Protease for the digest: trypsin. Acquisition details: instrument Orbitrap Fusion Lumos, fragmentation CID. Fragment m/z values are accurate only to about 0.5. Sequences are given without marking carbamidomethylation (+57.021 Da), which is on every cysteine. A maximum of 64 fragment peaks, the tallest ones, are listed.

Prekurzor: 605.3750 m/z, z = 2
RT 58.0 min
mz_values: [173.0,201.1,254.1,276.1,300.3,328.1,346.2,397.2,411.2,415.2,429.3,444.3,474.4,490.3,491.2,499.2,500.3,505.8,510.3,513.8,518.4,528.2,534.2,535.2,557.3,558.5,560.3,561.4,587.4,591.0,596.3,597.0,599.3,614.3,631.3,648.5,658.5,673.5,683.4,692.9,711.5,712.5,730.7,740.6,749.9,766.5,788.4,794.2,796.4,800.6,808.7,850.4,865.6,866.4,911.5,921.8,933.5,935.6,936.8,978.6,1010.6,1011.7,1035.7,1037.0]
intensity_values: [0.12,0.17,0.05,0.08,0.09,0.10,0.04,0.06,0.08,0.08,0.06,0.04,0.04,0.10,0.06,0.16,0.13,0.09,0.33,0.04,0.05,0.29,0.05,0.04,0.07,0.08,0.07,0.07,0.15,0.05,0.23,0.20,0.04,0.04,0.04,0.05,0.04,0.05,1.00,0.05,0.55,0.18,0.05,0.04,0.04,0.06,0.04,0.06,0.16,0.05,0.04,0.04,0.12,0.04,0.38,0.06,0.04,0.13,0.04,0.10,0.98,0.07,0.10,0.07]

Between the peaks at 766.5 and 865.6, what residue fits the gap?
The gap comes to 99.1. The residue that fits is valine (V), residue mass 99.1.

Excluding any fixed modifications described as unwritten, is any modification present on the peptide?
No reportable modification.

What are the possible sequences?
1) LSAARPGIVIGR [secure]

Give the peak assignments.
y4 444.3, y5 557.3, y6 614.3, y7 711.5, y10^2 505.8, b2 201.1, b5 499.2, b8 766.5, b9 865.6, b10 978.6, b11 1035.7, y3-NH3 328.1, b3-H2O 254.1, a2 173.0, y7 iso1 712.5, b9 iso1 866.4

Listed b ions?
b2, b5, b8, b9, b10 and b11.